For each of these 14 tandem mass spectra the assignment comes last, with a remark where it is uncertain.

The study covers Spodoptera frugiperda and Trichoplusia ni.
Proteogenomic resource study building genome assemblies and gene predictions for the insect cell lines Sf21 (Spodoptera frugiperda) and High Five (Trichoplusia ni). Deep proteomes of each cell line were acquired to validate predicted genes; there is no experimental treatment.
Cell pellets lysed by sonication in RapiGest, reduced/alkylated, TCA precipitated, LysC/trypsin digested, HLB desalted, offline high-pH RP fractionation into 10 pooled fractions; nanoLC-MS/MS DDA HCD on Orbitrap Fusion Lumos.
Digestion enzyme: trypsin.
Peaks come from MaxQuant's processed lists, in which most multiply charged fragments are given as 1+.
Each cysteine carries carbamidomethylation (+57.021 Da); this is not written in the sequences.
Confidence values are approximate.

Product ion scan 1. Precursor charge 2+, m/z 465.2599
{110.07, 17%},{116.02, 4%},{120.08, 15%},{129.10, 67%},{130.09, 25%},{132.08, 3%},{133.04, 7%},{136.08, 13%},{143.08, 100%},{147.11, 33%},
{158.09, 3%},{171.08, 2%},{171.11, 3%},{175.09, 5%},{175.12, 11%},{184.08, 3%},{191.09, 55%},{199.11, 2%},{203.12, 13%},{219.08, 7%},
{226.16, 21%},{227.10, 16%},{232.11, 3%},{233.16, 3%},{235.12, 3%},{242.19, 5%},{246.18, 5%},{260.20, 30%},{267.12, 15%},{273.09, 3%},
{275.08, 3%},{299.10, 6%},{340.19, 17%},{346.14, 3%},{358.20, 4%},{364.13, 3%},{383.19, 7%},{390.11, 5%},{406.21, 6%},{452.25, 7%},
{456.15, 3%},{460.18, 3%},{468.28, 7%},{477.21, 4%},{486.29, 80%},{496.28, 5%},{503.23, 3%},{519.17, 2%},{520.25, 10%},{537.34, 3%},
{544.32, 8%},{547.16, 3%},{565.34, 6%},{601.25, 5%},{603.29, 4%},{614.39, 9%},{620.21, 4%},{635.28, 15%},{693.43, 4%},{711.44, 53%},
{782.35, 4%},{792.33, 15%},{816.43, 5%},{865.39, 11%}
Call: SMPKPELK (80%); else other (20%)
Ions assigned:
147.11	y1
260.20	y2
486.29	y4
614.39	y5
711.44	y6
219.08	b2
129.10	y1-H2O
130.09	y1-NH3
242.19	y2-H2O
468.28	y4-H2O
693.43	y6-H2O
191.09	a2
340.19	PEL internal
452.25	PKPE internal
565.34	PKPEL internal

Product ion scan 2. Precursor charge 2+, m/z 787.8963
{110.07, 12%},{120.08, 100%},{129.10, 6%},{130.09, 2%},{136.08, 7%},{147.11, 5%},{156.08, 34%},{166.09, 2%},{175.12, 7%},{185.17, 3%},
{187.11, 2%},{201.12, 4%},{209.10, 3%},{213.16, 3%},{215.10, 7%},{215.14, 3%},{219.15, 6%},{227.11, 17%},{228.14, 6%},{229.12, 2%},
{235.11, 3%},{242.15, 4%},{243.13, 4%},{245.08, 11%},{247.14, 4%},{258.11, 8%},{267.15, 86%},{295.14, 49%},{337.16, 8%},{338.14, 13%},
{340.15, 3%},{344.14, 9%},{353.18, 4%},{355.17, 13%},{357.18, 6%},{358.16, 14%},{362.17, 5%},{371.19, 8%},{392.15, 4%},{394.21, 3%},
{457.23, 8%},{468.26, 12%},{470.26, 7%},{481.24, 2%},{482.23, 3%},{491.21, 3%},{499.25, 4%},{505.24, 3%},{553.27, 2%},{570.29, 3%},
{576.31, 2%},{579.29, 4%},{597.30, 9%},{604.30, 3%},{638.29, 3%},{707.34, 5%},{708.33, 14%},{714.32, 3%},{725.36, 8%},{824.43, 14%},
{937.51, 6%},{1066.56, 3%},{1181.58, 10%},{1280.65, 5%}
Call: unknown

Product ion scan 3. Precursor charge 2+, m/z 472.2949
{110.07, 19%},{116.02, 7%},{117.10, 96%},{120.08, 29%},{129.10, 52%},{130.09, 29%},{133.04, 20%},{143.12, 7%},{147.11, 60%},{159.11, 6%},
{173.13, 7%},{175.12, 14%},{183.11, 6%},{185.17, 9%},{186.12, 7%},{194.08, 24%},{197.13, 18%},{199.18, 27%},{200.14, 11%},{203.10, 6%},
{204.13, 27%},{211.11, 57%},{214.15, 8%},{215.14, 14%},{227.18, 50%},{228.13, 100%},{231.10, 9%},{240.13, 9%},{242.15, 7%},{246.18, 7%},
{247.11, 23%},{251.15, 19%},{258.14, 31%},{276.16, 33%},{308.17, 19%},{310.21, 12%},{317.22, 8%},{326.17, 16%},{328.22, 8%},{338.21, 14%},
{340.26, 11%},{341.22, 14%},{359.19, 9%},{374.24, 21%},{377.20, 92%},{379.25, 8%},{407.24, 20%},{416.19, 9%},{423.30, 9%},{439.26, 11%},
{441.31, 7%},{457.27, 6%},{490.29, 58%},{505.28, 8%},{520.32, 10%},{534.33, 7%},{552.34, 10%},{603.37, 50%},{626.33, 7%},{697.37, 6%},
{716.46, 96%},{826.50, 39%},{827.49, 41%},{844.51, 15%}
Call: VQLLLTEK (99%)
Ions assigned:
147.11	y1
276.16	y2
377.20	y3
490.29	y4
603.37	y5
716.46	y6
844.51	y7
228.13	b2
341.22	b3
129.10	y1-H2O
130.09	y1-NH3
258.14	y2-H2O
359.19	y3-H2O
826.50	y7-H2O
827.49	y7-NH3
211.11	b2-NH3
200.14	a2
197.13	LT-H2O internal
199.18	LL-CO internal
203.10	TE-CO internal
214.15	QL-CO internal
215.14	LT internal
227.18	LL internal
231.10	TE internal
242.15	QL internal
310.21	LLT-H2O internal
328.22	LLT internal
340.26	LLL internal
441.31	LLLT internal
457.27	LLTE internal

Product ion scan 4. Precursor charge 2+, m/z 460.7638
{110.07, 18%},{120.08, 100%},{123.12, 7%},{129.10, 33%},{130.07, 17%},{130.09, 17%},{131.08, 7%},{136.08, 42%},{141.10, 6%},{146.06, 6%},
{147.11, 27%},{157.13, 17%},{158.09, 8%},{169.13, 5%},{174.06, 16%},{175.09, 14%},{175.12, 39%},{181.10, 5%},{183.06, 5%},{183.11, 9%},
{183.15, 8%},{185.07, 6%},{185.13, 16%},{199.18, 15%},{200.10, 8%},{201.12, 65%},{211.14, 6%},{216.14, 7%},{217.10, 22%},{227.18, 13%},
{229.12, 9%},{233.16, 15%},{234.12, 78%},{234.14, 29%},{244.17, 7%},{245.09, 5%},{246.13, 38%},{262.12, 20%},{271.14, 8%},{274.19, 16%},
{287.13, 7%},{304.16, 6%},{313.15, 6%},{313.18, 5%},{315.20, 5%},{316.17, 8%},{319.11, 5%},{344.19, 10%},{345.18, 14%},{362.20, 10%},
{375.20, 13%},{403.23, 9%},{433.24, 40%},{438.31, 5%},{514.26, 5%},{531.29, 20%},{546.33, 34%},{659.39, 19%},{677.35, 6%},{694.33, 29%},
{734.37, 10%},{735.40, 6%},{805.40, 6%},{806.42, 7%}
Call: NFLIAQSK (95%)
Ions assigned:
147.11	y1
234.14	y2
362.20	y3
433.24	y4
546.33	y5
262.12	b2
375.20	b3
129.10	y1-H2O
130.09	y1-NH3
216.14	y2-H2O
344.19	y3-H2O
345.18	y3-NH3
245.09	b2-NH3
234.12	a2
287.13	AQS internal
313.18	IAQ internal
120.08	imm(F)

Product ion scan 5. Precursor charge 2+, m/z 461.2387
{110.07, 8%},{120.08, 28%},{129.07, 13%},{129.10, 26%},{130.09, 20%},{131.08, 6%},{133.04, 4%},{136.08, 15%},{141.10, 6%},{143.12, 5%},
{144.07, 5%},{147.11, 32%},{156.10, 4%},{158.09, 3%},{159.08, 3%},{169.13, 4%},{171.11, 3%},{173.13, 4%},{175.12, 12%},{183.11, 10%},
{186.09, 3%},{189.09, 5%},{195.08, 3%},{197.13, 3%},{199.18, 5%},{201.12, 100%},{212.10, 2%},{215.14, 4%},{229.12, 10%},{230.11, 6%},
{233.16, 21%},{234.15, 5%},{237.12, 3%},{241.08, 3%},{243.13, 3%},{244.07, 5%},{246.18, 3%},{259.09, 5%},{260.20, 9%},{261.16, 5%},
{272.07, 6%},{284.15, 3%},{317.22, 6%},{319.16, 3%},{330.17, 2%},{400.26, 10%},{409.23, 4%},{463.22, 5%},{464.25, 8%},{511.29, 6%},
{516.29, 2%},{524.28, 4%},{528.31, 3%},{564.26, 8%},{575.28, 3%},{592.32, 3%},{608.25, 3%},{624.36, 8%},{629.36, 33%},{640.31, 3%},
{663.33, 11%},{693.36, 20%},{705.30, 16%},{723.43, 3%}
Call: DLTQM[Oxidation]GIK (95%)
Ions assigned:
147.11	y1
260.20	y2
317.22	y3
464.25	y4
592.32	y5
693.36	y6
229.12	b2
330.17	b3
129.10	y1-H2O
130.09	y1-NH3
400.26	y4-CH4SO
528.31	y5-CH4SO
575.28	y5-NH3
629.36	y6-CH4SO
201.12	a2

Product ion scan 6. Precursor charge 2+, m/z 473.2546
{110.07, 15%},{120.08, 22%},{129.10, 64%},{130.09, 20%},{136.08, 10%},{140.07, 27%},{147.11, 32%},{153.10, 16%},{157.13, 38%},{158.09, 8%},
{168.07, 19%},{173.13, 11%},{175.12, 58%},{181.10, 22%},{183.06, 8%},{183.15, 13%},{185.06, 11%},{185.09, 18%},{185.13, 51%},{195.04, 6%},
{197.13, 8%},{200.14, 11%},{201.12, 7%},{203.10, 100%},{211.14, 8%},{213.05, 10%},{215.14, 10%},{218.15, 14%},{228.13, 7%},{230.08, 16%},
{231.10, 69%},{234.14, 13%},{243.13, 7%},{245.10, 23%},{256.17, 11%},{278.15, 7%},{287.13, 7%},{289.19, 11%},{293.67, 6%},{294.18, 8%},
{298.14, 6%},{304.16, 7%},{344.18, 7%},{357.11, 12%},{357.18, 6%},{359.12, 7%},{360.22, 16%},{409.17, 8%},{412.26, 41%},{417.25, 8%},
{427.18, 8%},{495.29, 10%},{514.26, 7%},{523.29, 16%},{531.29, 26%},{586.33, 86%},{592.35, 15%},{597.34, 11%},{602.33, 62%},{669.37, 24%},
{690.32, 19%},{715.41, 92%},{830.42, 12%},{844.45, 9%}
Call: TELANLER (99%)
Ions assigned:
175.12	y1
304.16	y2
417.25	y3
531.29	y4
602.33	y5
715.41	y6
844.45	y7
231.10	b2
344.18	b3
158.09	y1-NH3
287.13	y2-NH3
514.26	y4-NH3
203.10	a2
357.18	NLE internal
412.26	LANL internal

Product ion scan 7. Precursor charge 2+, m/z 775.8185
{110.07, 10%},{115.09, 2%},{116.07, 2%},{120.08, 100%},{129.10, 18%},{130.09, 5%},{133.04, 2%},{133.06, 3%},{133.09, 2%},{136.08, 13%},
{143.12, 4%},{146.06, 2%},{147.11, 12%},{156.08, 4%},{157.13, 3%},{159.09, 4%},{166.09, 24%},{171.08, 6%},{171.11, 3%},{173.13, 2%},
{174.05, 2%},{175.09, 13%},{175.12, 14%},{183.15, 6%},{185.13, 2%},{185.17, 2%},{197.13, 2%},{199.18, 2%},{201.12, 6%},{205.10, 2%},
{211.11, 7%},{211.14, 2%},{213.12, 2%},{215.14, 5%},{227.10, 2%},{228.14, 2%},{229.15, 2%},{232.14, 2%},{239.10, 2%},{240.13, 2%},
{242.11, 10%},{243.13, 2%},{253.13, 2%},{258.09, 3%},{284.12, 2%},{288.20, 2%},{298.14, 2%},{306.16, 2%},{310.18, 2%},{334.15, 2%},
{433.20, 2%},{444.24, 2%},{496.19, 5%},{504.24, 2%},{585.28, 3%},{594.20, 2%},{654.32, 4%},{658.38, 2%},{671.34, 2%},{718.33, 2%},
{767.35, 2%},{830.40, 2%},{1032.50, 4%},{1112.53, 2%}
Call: no reliable match

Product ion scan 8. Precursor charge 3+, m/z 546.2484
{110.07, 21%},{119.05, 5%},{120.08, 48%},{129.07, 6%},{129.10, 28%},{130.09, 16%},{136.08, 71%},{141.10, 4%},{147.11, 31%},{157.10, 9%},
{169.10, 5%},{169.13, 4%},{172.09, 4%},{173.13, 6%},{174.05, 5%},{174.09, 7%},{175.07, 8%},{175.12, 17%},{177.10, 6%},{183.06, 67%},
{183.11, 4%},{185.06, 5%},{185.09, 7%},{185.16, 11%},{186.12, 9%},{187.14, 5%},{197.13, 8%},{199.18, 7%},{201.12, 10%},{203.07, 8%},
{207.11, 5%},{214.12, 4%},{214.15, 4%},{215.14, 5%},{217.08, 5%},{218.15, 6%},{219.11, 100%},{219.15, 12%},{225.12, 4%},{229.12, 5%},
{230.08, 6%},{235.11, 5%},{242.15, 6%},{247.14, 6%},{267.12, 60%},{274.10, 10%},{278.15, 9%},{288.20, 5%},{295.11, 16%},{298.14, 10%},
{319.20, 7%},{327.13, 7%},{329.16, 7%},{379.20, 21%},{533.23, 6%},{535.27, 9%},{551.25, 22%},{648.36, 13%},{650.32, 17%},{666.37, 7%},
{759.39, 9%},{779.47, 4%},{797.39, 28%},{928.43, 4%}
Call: unknown

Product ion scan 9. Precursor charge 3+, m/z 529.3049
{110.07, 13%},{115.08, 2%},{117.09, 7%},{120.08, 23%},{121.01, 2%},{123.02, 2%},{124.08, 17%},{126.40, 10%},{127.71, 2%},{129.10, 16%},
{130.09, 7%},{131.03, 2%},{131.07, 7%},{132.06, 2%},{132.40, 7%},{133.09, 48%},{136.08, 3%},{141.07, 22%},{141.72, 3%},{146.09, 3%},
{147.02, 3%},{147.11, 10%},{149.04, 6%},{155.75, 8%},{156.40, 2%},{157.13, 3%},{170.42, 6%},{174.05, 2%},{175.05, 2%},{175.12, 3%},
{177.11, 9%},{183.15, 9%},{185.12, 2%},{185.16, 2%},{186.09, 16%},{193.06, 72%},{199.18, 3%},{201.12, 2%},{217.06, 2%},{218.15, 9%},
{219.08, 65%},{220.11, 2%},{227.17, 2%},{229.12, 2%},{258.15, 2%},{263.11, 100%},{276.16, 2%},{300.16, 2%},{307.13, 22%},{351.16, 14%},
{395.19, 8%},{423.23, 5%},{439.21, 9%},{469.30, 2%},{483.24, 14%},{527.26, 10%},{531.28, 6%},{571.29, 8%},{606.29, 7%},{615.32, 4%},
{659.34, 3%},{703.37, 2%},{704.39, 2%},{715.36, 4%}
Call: no confident match

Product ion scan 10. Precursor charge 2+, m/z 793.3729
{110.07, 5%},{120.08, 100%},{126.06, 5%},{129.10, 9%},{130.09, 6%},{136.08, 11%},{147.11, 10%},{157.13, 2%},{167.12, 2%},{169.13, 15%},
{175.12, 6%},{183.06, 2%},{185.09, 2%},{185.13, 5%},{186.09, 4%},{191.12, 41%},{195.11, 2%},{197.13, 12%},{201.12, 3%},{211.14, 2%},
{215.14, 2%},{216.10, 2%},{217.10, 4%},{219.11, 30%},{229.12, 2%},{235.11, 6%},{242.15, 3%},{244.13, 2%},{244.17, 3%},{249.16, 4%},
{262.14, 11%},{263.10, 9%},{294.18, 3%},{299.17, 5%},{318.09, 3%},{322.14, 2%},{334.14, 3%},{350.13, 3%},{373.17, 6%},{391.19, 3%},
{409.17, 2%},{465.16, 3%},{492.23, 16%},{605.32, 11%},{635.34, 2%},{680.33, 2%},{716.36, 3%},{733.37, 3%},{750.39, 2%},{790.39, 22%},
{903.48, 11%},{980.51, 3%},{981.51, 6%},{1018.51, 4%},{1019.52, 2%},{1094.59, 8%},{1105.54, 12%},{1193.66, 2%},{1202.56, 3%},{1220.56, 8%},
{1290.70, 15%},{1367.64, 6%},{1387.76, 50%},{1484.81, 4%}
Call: unassigned

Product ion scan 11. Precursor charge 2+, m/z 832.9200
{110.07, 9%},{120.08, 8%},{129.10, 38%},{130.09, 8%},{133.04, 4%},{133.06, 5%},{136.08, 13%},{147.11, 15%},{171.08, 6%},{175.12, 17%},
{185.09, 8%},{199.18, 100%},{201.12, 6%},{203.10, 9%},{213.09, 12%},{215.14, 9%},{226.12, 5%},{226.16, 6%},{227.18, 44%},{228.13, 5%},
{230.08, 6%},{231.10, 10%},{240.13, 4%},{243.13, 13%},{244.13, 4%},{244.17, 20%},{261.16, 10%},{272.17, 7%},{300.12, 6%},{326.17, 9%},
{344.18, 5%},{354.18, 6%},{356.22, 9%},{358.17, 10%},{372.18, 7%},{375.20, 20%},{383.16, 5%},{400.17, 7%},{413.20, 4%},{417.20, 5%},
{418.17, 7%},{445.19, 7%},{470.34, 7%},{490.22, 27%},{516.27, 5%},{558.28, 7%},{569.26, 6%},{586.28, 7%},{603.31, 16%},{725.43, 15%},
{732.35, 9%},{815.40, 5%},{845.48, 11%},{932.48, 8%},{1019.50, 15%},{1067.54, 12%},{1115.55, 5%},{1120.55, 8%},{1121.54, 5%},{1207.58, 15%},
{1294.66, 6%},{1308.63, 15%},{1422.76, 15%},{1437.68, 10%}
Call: KVCRACLLDTGPM[Oxidation]K (55%); else other (45%)
Ions assigned:
147.11	y1
1121.54	y10
1437.68	y12
129.10	y1-H2O
130.09	y1-NH3
133.04	imm(C(cam))

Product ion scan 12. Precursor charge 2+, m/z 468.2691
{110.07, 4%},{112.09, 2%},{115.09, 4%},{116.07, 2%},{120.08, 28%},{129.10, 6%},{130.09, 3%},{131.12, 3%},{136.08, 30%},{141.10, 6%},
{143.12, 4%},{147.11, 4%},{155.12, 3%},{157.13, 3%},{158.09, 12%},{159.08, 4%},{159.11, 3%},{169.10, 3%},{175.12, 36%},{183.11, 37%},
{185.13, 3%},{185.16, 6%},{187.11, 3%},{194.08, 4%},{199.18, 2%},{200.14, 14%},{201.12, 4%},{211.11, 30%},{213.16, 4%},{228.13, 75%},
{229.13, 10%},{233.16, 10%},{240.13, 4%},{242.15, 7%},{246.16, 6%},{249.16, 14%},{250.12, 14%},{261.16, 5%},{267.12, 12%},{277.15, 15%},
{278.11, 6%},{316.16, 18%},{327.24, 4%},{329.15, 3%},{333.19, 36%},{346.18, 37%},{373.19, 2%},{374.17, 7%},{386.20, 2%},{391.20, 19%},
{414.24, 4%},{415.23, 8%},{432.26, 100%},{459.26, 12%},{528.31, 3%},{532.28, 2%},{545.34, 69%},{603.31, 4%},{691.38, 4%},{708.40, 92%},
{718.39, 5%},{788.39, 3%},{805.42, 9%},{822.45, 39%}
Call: LNYLVSAR (90%)
Ions assigned:
175.12	y1
246.16	y2
333.19	y3
432.26	y4
545.34	y5
708.40	y6
822.45	y7
228.13	b2
391.20	b3
158.09	y1-NH3
316.16	y3-NH3
414.24	y4-H2O
415.23	y4-NH3
528.31	y5-NH3
691.38	y6-NH3
805.42	y7-NH3
211.11	b2-NH3
373.19	b3-H2O
374.17	b3-NH3
200.14	a2
459.26	precursor-H2O(2+)
159.08	SA internal
159.11	VS-CO internal
169.10	VS-H2O internal
185.16	LV-CO internal
187.11	VS internal
213.16	LV internal
249.16	YL-CO internal
250.12	NY-CO internal
277.15	YL internal
278.11	NY internal
112.09	imm(R-NH3)
136.08	imm(Y)

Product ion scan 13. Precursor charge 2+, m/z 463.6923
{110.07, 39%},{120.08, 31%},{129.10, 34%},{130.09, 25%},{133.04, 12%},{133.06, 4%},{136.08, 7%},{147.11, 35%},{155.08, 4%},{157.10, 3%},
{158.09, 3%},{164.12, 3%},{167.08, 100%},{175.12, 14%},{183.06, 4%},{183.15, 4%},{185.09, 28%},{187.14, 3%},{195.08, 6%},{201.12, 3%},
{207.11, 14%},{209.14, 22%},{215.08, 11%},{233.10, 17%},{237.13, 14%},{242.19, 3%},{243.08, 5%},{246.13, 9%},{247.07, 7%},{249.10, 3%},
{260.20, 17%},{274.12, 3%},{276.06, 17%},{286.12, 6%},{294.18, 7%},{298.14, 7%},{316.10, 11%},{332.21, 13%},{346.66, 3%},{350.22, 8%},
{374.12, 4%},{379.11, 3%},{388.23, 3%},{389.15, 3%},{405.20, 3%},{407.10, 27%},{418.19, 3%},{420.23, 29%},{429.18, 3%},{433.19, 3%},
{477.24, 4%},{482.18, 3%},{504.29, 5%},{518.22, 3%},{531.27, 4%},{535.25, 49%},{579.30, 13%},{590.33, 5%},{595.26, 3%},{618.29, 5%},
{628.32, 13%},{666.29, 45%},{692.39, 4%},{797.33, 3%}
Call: EMMDCLK (98%)
Ions assigned:
147.11	y1
260.20	y2
420.23	y3
535.25	y4
666.29	y5
797.33	y6
129.10	y1-H2O
130.09	y1-NH3
242.19	y2-H2O
518.22	y4-NH3
243.08	b2-H2O
374.12	b3-H2O
233.10	a2
389.15	DCL internal
407.10	MDC internal
133.04	imm(C(cam))

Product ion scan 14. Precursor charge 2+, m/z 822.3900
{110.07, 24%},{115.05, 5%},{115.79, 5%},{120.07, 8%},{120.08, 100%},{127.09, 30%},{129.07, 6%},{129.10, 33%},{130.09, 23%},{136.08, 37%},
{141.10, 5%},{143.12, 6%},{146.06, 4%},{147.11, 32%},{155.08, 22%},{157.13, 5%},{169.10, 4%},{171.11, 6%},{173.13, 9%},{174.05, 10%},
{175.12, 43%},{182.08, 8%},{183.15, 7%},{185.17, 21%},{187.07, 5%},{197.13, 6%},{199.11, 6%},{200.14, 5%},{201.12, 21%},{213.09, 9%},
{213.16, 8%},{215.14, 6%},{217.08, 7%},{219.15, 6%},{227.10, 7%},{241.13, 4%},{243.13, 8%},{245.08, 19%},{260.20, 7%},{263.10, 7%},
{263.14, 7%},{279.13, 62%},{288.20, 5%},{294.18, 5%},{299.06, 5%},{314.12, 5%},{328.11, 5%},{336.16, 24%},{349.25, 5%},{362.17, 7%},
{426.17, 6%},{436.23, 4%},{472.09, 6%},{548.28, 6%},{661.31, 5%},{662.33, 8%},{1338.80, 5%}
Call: unidentified